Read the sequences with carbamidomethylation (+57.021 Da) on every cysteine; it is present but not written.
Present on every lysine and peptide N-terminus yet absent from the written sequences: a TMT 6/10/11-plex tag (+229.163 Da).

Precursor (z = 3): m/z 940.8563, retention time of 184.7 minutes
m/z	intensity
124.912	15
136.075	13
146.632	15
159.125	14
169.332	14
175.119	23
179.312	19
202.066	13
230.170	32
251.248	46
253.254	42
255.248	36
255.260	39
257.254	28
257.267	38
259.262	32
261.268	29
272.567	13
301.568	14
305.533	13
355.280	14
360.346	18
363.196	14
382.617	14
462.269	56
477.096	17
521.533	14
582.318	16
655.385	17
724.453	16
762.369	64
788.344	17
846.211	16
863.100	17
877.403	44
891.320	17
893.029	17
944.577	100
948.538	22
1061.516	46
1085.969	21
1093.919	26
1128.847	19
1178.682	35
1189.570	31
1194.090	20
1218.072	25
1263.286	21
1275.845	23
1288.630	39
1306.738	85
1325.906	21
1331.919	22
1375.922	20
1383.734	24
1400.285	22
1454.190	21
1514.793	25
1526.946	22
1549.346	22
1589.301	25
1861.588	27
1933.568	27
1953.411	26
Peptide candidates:
1. EKIDAYQLLVQAIDNADVTSR [0.99]
Modified residues: only the fixed ones
Formula: C118[13C]8H208N30[15N]2O40
Calculated mass: 2819.5435 Da
Precursor mass error: +1.3 ppm
Intensity explained: 37%
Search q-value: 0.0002
Protein: Cadherin EGF LAG seven-pass G-type receptor 1 (MGAL_10B058960, A0A8B6F1B6)
Order not shown by the fragments: E1-D4, A5-Y6, A12-I13, N15-D17, T19-S20
Peak identities: Imm-Y = 136.075; y1 = 175.119; cleaved tag = 230.170; y3 = 363.196; y4 = 462.269; y7 = 762.369; y8 = 877.403; b4 = 944.577; y10 = 1061.516; b6 = 1178.682; y11 = 1189.570; y12 = 1288.630; b7 = 1306.738; y13-H2O = 1383.734; y14 = 1514.793

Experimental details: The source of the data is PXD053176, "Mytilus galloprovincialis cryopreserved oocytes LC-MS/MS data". organism=Mytilus galloprovincialis. Conditions of this sample: material: oocytes; multiplexed conditions: seawater control, DMSO 1.5 M, ethylene glycol 1.5 M, each cryoprotectant with flash freezing or monitored slow freezing; fraction: 6. Digestion: trypsin. Instrument for these spectra: LTQ Orbitrap Elite.